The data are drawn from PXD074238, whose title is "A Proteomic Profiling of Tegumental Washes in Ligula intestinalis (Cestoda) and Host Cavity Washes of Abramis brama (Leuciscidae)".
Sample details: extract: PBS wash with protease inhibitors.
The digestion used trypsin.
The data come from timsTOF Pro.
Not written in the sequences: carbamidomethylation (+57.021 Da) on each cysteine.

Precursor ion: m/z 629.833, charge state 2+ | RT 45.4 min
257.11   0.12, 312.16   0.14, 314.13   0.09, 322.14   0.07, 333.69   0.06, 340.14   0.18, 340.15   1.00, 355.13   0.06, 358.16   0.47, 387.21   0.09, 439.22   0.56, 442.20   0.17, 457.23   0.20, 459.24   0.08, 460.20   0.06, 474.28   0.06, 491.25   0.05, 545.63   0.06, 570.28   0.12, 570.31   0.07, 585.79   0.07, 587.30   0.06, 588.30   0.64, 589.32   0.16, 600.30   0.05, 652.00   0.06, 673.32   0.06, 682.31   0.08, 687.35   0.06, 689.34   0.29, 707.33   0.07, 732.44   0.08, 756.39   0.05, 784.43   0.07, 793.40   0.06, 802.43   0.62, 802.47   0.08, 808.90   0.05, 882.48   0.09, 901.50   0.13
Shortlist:
1. (+27.99)-IDTVLTPSEQK 90%
Formula: C54H91N13O21; Backbone bonds with an ion: 6 of 10; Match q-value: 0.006; Order not fixed by the main ion series: I1-D2, S8-K11
Fragment ions:
340.15  b3-H2O
588.30  y5
802.43  y7
439.22  b4-H2O
358.16  b3
689.34  y6
457.23  b4
442.20  int PSEQ
901.50  y8
257.11  b2
570.28  y5-H2O
314.13  int PSE
570.31  b5
784.43  y7-H2O
491.25  y4